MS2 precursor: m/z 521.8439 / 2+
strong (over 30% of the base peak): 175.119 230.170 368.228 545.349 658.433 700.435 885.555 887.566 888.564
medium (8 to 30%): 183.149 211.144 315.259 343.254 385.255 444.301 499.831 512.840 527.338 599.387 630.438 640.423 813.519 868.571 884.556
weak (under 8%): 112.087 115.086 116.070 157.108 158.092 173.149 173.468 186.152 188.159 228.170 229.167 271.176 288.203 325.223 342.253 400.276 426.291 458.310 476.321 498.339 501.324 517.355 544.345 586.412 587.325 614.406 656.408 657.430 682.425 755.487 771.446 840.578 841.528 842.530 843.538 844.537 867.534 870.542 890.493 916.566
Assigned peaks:
112.087 → Imm-R-NH3
157.108 → y1-H2O
158.092 → y1-NH3
175.119 → y1
183.149 → int(IP-CO)
211.144 → int(IP)
230.170 → intact tag
271.176 → y2-NH3
288.203 → y2
315.259 → a1
343.254 → b1
368.228 → y3-NH3
385.255 → y3
426.291 → b2-H2O
444.301 → b2
498.339 → y4
512.840 → precursor-H2O(2+)
517.355 → a3
527.338 → b3-H2O
545.349 → b3
599.387 → y5
630.438 → a4
640.423 → b4-H2O
658.433 → b4
682.425 → y6-H2O
700.435 → y6
755.487 → b5
840.578 → a6
868.571 → b6
Likeliest peptide: [TMT6plex]-ITTIPLR - almost certain, 99%
Chemical formula: C45[13C]4H88N11[15N]O12
Mass error: -1.6 ppm
Matched intensity: 61%
Cleavages seen: 6 of 6
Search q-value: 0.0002
Protein match: Aspartic-type endopeptidase-like protein (CTHT_0016370, G0S288)
Residues: 250-256

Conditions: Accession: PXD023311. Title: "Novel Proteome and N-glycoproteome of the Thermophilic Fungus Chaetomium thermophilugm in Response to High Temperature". Taxonomy: Thermochaetoides thermophila. Protease: trypsin. Instrument and fragmentation method: Q Exactive Plus, HCD.